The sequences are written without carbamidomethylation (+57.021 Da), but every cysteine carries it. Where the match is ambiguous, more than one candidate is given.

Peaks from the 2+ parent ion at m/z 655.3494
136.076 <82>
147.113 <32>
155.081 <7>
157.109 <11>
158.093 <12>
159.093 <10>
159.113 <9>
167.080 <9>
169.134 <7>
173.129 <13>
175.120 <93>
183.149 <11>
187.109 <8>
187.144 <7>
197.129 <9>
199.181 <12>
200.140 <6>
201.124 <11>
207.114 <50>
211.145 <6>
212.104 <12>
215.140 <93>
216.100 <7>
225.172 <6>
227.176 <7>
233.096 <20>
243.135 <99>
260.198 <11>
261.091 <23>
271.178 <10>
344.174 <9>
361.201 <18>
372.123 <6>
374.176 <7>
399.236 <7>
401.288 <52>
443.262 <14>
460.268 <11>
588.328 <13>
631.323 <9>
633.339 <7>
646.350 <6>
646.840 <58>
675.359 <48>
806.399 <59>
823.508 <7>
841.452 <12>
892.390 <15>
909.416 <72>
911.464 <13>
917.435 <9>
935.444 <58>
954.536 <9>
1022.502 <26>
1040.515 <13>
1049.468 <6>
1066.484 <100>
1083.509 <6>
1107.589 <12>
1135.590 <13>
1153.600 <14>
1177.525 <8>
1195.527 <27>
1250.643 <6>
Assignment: RLETMYDLLR
Estimated confidence: almost certain, 99%
Matched intensity: 36%; Cleavages seen: 7 of 9; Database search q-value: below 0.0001; Precursor neutral mass: 1308.684 Da
Fragment ions: 175.120 [y1]; 401.288 [y3]; 911.464 [y7]; 1040.515 [y8]; 1153.600 [y9]; 399.236 [b3]; 631.323 [b5]; 909.416 [b7]; 1022.502 [b8]; 1135.590 [b9]; 157.109 [y1-H2O]; 158.093 [y1-NH3]; 271.178 [y2-NH3]; 892.390 [b7-NH3]; 1107.589 [a9]; 646.350 [precursor-H2O++]; 646.840 [precursor-NH3++]; 136.076 [immonium Y]
Another precursor seems to contribute: IEMEMSQVWR/2 at m/z 654.81, with 243.135 [b2]; 361.201 [y2]; 374.176 [b3]; 460.268 [y3]; 588.328 [y4]; 675.359 [y5]; 806.399 [y6]; 935.444 [y7]; 1066.484 [y8]; 1195.527 [y9]

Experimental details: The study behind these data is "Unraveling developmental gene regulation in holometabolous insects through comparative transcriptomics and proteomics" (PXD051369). Sample source (organism): Bombyx mori. Recorded for this sample: material: whole animal; time: pupa, day 3 post-pupation; stage: pupa. Protease used: trypsin. Instrument used: Orbitrap Exploris 480. Fragmentation used: HCD.